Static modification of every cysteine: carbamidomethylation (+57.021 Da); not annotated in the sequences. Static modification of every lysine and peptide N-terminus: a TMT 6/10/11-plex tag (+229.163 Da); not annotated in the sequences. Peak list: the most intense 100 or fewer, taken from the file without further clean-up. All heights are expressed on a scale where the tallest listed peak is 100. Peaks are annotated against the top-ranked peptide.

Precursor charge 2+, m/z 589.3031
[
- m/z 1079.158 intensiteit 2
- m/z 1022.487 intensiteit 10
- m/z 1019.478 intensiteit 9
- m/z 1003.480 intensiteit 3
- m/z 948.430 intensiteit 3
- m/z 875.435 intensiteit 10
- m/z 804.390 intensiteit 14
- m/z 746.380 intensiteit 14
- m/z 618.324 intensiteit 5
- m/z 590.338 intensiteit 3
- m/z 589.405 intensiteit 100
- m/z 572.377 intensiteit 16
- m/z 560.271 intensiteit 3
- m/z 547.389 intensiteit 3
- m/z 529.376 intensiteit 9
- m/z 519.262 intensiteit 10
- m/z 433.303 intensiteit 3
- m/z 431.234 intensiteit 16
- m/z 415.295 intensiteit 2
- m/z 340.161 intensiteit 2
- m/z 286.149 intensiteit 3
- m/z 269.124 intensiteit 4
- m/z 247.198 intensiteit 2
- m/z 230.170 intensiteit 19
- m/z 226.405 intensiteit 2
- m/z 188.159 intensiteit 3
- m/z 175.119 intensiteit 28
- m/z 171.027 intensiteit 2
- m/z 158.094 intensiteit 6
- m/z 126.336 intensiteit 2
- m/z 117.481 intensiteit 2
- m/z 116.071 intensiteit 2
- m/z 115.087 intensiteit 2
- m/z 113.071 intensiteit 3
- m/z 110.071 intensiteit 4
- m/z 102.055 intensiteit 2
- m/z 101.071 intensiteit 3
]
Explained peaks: 175.12 [y1 +R] | 431.23 [y4 +GAQ] | 560.27 [y5 +E] | 746.38 [y7 +SV] | 519.26 [b3 +SDS] | 618.32 [b4 +V] | 804.39 [b6 +EG] | 875.44 [b7 +A] | 1003.48 [b8 +Q] | 158.09 [y1-NH3] | 286.15 [y2-NH3] | 101.07 [imm. Q] | 102.06 [imm. E] | 230.17 [tag ion]
Top candidate: SDSVEGAQR
Estimated confidence: confident
Elemental formula: C44[13C]4H81N14[15N]O19; Calculated monoisotopic mass: 1176.5938 Da; Explained intensity: 42%; Bond coverage: 7 of 8; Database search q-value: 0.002; From protein: Nucleoside diphosphate kinase, mitochondrial (NME4, O00746); Protein's organism: Homo sapiens; Measured neutral mass: 1176.592 Da; Order not fixed by the main ion series: S1-D2

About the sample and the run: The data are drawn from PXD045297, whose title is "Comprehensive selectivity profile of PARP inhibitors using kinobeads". The sample was sourced from Homo sapiens. Recorded for this sample: material: lysate mix of HEK293, K-562, HepG2 cells and placenta; method: kinobeads pull-down, TMT labelled. Enzyme: trypsin.